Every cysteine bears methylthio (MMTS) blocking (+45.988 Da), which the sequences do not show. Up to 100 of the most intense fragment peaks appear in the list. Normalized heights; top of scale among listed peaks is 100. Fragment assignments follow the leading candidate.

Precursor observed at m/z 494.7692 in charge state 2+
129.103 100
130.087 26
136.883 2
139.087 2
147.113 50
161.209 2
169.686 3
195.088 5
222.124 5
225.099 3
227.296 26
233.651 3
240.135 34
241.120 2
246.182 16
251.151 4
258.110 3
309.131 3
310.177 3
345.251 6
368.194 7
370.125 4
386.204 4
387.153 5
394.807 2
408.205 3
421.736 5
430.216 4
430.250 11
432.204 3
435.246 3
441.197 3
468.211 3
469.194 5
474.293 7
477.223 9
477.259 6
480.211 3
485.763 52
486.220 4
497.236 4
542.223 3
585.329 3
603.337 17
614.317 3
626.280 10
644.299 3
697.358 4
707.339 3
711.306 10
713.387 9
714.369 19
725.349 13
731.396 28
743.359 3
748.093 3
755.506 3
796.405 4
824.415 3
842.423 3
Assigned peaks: 147.113: y1; 246.182: y2; 345.251: y3; 474.293: y4; 603.337: y5; 731.396: y6; 430.250: y7^2; 386.204: b3; 743.359: b6; 842.423: b7; 129.103: y1-H2O; 130.087: y1-NH3; 585.329: y5-H2O; 713.387: y6-H2O; 714.369: y6-NH3; 421.736: y7-NH3^2; 240.135: b2-H2O; 241.120: b2-NH3; 368.194: b3-H2O; 497.236: b4-H2O; 626.280: b5-H2O; 725.349: b6-H2O; 824.415: b7-H2O; 485.763: precursor-H2O^2; 258.110: int QE; 387.153: int QEE; 486.220: int QEEV
Call: EKQEEVVK
Chance of being right: 99%
Modified residues: none
Calculated mass: 987.5237 Da
Explained intensity: 76%
Cleavages seen: 7 of 7
Order not shown by the fragments: none

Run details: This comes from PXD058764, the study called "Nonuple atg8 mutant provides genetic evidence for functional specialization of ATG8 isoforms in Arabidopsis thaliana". The origin of the sample is Arabidopsis thaliana. Recorded for this sample: strain: Col-0; material: seedlings, 7-day-old; extract: streptavidin pull-down of biotinylated proteins, on-bead trypsin digest. Protease used: trypsin. Spectra were recorded on Orbitrap Exploris 480 using HCD fragmentation.